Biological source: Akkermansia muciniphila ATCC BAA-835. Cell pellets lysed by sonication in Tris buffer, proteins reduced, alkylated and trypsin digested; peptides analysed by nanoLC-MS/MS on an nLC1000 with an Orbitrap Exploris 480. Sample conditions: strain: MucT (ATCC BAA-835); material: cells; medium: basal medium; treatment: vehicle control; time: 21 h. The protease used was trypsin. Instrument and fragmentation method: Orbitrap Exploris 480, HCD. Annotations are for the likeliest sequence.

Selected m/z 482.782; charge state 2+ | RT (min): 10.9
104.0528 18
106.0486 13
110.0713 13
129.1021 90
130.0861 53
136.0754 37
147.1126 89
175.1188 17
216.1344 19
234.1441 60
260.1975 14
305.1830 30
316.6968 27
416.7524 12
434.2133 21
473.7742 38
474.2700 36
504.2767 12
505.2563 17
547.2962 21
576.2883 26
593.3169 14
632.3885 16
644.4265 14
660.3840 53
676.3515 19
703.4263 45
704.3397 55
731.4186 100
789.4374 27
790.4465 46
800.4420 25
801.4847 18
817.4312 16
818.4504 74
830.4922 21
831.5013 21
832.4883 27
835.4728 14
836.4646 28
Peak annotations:
y1 +K: 147.1126
y2 +S: 234.1441
y3 +A: 305.1830
y7: 801.4847
b3 +YNR: 434.2133
b4 +L: 547.2962
b5 +L: 660.3840
b6 +A: 731.4186
b7 +S: 818.4504
y1-H2O: 129.1021
y1-NH3: 130.0861
y2-H2O: 216.1344
b7-H2O: 800.4420
a5: 632.3885
a6: 703.4263
parent-H2O++: 473.7742
parent-NH3++: 474.2700
immonium Y: 136.0754
Best match: YNRLLASK
How sure: near certain, 99%
Could also be: none found
Modified residues: none; Matched intensity: 64%; Bond coverage: 6 of 7; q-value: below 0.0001; Species: Akkermansia muciniphila; Residues whose order the peaks leave open: N2-R3